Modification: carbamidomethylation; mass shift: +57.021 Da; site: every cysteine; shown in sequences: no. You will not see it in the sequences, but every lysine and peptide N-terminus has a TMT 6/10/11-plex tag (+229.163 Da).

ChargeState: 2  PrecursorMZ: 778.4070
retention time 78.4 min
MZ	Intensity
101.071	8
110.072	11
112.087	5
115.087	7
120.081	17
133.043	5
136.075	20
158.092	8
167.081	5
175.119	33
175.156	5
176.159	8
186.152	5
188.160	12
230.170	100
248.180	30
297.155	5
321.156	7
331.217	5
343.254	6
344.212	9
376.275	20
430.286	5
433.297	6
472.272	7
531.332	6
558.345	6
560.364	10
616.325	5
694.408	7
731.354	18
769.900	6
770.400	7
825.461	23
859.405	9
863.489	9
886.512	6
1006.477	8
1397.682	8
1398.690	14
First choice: NQSGN[+0.9840]QFVLYR
ID confidence: 0.99
Share of listed intensity explained: 59% | Bonds covered: 7 of 10 | Neutral mass: 1554.799 Da | Residues the ladder does not order: S3-G4, V8-Y10
Matched peaks: 175.12 = y_1, 825.46 = y_6, 344.21 = b_1, 472.27 = b_2, 616.33 = b_4, 731.35 = b_5, 859.41 = b_6, 1006.48 = b_7, 158.09 = y_1-17, 321.16 = y_2-17, 769.90 = parent-17^2, 101.07 = imm Q, 112.09 = imm R-17, 120.08 = imm F, 136.08 = imm Y, 230.17 = whole tag, 770.40 = parent-17^2 M+1

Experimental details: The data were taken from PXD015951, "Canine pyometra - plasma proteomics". The biological material was derived from Canis lupus familiaris. Recorded for this sample: material: blood plasma. Protease: trypsin. The mass spectrometer used for acquisition was Q Exactive Plus.